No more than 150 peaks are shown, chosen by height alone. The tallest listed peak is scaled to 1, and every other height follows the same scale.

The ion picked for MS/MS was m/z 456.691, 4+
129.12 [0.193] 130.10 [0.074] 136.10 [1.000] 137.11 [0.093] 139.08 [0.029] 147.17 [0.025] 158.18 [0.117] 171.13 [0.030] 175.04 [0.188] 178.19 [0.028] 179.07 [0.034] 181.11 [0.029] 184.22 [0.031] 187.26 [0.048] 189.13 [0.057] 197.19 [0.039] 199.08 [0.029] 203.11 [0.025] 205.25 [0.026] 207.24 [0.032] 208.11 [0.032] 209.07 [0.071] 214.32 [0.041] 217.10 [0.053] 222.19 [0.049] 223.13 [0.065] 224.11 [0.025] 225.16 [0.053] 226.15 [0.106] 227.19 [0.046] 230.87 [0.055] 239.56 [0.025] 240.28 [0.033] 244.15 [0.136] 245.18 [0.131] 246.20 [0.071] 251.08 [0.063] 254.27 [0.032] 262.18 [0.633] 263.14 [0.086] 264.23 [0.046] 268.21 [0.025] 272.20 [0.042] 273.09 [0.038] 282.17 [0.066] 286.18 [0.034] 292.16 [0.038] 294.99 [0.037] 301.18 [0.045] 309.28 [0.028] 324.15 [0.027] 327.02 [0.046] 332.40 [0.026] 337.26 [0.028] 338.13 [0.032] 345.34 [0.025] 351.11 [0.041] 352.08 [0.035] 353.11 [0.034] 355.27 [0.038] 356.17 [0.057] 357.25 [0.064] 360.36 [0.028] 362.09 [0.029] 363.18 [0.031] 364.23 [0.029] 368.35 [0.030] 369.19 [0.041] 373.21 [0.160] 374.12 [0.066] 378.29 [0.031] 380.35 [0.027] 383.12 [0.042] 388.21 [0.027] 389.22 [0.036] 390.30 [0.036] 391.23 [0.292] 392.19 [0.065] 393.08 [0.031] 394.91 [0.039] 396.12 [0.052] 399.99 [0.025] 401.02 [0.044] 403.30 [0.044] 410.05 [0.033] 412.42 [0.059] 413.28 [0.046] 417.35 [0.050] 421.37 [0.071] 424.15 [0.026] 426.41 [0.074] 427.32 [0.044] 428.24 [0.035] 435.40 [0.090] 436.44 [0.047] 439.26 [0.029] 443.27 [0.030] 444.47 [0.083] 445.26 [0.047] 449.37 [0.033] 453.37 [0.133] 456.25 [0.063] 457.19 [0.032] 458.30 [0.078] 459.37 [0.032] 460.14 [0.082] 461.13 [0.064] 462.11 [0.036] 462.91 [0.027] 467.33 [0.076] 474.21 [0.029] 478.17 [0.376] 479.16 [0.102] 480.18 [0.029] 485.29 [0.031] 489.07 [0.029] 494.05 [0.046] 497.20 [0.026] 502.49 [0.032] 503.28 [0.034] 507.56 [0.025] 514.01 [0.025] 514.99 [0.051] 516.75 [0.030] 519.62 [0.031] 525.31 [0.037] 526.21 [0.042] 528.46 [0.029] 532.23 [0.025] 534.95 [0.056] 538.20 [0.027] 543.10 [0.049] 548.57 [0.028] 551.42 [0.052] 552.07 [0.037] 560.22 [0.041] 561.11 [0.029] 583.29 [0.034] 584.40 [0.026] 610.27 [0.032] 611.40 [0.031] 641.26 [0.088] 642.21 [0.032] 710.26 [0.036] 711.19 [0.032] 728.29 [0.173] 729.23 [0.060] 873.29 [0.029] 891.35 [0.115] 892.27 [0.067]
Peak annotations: 175.04: y1, 262.18: y2, 478.17: y4, 641.26: y5, 728.29: y6, 891.35: y7, 244.15: b2, 538.20: b4, 460.14: y4-H2O, 226.15: b2-H2O, 373.21: b3-H2O or y3-H2O, 391.23: y3 or b3, 136.10: imm Y, 479.16: y4 13C, 642.21: y5 13C, 729.23: y6 13C, 892.27: y7 13C
Call: DKM[Oxidation]M[Oxidation]NGSHYSYSESR (99%)
Modifications: oxidation on M3 and oxidation on M4
Monoisotopic mass: 1822.7250 Da
Intensity explained: 38%
Backbone bonds with an ion: 8 of 14
Species: Rattus norvegicus
Precursor neutral mass: 1822.735 Da
Residues whose order the peaks leave open: D1-K2, N5-H8, S12-E13

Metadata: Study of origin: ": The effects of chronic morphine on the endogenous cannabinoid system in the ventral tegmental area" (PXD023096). The sample material stems from Rattus norvegicus. Conditions of this sample: strain: Sprague Dawley; material: ventral tegmental area tissue; extract: RIPA lysate, SDS-PAGE in-gel trypsin digest. Spectra were acquired on Orbitrap Fusion Lumos. Fragment tolerance: 0.5 m/z.